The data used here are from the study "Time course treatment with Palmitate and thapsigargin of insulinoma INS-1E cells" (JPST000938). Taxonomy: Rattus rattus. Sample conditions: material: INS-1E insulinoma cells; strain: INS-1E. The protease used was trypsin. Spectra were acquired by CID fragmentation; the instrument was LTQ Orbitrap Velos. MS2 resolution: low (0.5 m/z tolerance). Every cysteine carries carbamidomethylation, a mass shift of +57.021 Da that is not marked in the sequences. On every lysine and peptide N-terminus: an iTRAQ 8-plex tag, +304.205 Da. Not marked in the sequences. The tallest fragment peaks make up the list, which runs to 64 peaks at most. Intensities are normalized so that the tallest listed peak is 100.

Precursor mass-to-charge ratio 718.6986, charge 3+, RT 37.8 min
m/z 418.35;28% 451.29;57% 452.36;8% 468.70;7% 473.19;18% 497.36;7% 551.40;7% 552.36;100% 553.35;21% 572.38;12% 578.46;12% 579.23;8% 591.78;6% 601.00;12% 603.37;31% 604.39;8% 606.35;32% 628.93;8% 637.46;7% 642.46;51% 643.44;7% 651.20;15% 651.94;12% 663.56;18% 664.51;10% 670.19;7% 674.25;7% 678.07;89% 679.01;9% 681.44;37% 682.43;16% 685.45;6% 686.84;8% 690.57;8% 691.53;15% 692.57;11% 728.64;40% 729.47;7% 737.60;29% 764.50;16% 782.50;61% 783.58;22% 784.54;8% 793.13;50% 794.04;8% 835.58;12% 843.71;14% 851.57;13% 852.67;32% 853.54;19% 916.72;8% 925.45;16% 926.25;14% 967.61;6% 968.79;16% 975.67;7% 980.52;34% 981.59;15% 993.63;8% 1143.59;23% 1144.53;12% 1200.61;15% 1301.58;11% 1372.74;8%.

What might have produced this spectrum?
LCGTDEYGTATETK (very high, 99%)

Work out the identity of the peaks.
451.29 (y1), 552.36 (y2), 681.44 (y3), 782.50 (y4), 853.54 (y5), 418.35 (b1), 578.46 (b2), 851.57 (b5), 980.52 (b6), 1143.59 (b7), 572.38 (b7++), 1200.61 (b8), 601.00 (b8++), 1301.58 (b9), 651.20 (b9++), 1372.74 (b10), 686.84 (b10++), 737.60 (b11++), 852.67 (b13++), 764.50 (y4-H2O), 835.58 (y5-H2O), 993.63 (y7-H2O), 497.36 (y7-H2O++), 591.78 (b8-H2O++), 642.46 (b9-H2O++), 678.07 (b10-H2O++), 728.64 (b11-H2O++), 793.13 (b12-H2O++), 452.36 (y1 13C), 553.35 (y2 13C), 682.43 (y3 13C), 783.58 (y4 13C), 981.59 (b6 13C), 1144.53 (b7 13C)

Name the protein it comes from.
Methionine--tRNA ligase, cytoplasmic (Mars1, D3Z941, Rattus norvegicus), residues 310 to 323.

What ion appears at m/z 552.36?
The annotation at m/z 552.36 is y2, which stands for the last 2 residues (TK), charge 1+.

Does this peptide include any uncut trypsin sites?
Missed sites: 0.